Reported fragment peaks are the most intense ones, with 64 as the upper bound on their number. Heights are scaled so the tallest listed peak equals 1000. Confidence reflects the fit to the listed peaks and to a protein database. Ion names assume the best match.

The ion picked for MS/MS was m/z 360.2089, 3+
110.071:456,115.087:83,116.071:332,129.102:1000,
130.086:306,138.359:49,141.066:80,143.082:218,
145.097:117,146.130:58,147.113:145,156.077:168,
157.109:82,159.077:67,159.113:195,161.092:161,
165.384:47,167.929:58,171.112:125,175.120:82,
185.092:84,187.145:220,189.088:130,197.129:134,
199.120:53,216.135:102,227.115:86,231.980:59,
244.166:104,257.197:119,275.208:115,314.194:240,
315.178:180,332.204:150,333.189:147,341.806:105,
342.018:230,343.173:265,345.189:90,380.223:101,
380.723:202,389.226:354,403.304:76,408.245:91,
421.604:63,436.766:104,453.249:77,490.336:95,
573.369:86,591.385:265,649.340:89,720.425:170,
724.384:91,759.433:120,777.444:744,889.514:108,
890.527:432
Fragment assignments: y1 +K = 147.113, y2 +K = 275.208, y3 +K = 403.304, y4 +S = 490.336, y5 +T = 591.385, y6 +E = 720.425, y7 +G = 777.444, y7++ = 389.226, y8 +I = 890.527, b2 +ST = 189.088, y1-H2O = 129.102, y1-NH3 = 130.086, y2-H2O = 257.197, y5-H2O = 573.369, y7-H2O = 759.433, y7-H2O++ = 380.223, y8-H2O++ = 436.766, a2 = 161.092
Call: STIGETSKKK (99%)
Modifications: none
Formula: C45H83N13O17
Intensity explained: 47%
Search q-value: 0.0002
Precursor neutral mass: 1077.605 Da

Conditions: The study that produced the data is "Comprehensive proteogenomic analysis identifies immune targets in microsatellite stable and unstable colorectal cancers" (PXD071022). The sample was obtained from Homo sapiens. Experimental condition: material: primary tumor tissue (colon); clinical group: colorectal adenocarcinoma; extract: HLA class I peptides (W6/32 immunoprecipitation). No enzymatic digestion preceded the measurement of these peptides. Analysis was carried out on Orbitrap Ascend.